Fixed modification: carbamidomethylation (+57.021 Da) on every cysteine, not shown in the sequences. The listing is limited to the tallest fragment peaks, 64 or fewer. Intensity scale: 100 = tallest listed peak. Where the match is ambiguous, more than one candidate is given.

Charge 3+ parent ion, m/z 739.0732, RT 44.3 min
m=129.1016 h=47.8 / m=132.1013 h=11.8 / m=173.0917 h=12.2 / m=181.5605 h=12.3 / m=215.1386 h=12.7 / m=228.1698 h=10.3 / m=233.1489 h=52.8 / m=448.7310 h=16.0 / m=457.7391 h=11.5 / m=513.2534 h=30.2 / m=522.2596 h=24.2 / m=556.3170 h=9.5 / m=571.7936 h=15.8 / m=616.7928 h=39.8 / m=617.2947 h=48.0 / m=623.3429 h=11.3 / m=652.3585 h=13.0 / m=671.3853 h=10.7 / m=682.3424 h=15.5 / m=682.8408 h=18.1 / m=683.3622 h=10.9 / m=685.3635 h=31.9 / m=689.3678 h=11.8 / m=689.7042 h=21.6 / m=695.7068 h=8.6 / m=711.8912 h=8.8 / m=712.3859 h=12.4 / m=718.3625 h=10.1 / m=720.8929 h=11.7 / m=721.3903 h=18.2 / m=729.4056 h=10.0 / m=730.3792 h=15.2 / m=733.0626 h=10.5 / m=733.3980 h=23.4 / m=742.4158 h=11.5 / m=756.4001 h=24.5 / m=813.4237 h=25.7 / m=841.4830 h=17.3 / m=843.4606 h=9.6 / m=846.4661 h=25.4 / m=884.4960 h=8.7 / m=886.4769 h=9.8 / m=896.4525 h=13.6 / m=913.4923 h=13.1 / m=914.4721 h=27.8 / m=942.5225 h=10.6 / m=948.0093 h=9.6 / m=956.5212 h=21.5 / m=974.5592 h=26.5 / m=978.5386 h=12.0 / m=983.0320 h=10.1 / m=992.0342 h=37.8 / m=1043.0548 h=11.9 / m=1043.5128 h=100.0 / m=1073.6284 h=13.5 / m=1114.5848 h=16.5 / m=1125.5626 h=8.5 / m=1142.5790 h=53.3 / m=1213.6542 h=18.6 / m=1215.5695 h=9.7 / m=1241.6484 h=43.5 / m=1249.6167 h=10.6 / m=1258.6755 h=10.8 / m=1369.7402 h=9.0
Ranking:
* TGRIQEAGTEVVKAKAGAGSATL	0.99
Calculated monoisotopic mass: 2214.1968 Da; Matched intensity: 66%; Cleavages seen: 14 of 22; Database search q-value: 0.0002; From protein: Malate dehydrogenase, mitochondrial (MDH2, P40926); Organism: Homo sapiens; Order taken from the database: T1-Q5, K15-A18, G19-S20
Peak annotations:
m=129.1016 h=47.8 (?) / m=132.1013 h=11.8 (y(1)+) / m=173.0917 h=12.2 (int AT) / m=181.5605 h=12.3 (?) / m=215.1386 h=12.7 (y(2)-H2O+) / m=228.1698 h=10.3 (int VK) / m=233.1489 h=52.8 (y(2)+) / m=448.7310 h=16.0 (b(9)-H2O++) / m=457.7391 h=11.5 (b(9)++) / m=513.2534 h=30.2 (b(10)-H2O++) / m=522.2596 h=24.2 (b(10)++) / m=556.3170 h=9.5 (b(5)+) / m=571.7936 h=15.8 (b(11)++) / m=616.7928 h=39.8 (?) / m=617.2947 h=48.0 (?) / m=623.3429 h=11.3 (?) / m=652.3585 h=13.0 (?) / m=671.3853 h=10.7 (?) / m=682.3424 h=15.5 (?) / m=682.8408 h=18.1 (?) / m=683.3622 h=10.9 (?) / m=685.3635 h=31.9 (b(6)+) / m=689.3678 h=11.8 (?) / m=689.7042 h=21.6 (?) / m=695.7068 h=8.6 (?) / m=711.8912 h=8.8 (b(14)-H2O++) / m=712.3859 h=12.4 (b(14)-NH3++) / m=718.3625 h=10.1 (?) / m=720.8929 h=11.7 (b(14)++) / m=721.3903 h=18.2 (b(14)++ isotope) / m=729.4056 h=10.0 (?) / m=730.3792 h=15.2 (?) / m=733.0626 h=10.5 (prec-H2O+++) / m=733.3980 h=23.4 (prec-NH3+++) / m=742.4158 h=11.5 (?) / m=756.4001 h=24.5 (b(7)+) / m=813.4237 h=25.7 (b(8)+) / m=841.4830 h=17.3 (?) / m=843.4606 h=9.6 (?) / m=846.4661 h=25.4 (y(10)+) / m=884.4960 h=8.7 (b(18)++) / m=886.4769 h=9.8 (a(9)+) / m=896.4525 h=13.6 (b(9)-H2O+) / m=913.4923 h=13.1 (?) / m=914.4721 h=27.8 (b(9)+) / m=942.5225 h=10.6 (?) / m=948.0093 h=9.6 (b(20)-NH3++) / m=956.5212 h=21.5 (b(20)++) / m=974.5592 h=26.5 (y(11)+) / m=978.5386 h=12.0 (?) / m=983.0320 h=10.1 (b(21)-H2O++) / m=992.0342 h=37.8 (b(21)++) / m=1043.0548 h=11.9 (?) / m=1043.5128 h=100.0 (b(10)+) / m=1073.6284 h=13.5 (y(12)+) / m=1114.5848 h=16.5 (a(11)+) / m=1125.5626 h=8.5 (b(11)-NH3+) / m=1142.5790 h=53.3 (b(11)+) / m=1213.6542 h=18.6 (a(12)+) / m=1215.5695 h=9.7 (?) / m=1241.6484 h=43.5 (b(12)+) / m=1249.6167 h=10.6 (?) / m=1258.6755 h=10.8 (?) / m=1369.7402 h=9.0 (b(13)+)

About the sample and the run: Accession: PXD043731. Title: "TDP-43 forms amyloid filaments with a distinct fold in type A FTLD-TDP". The sample was sourced from Homo sapiens. Protein digestion was performed with chymotrypsin. The fragmentation method was HCD, and the measurements were made on Orbitrap Eclipse.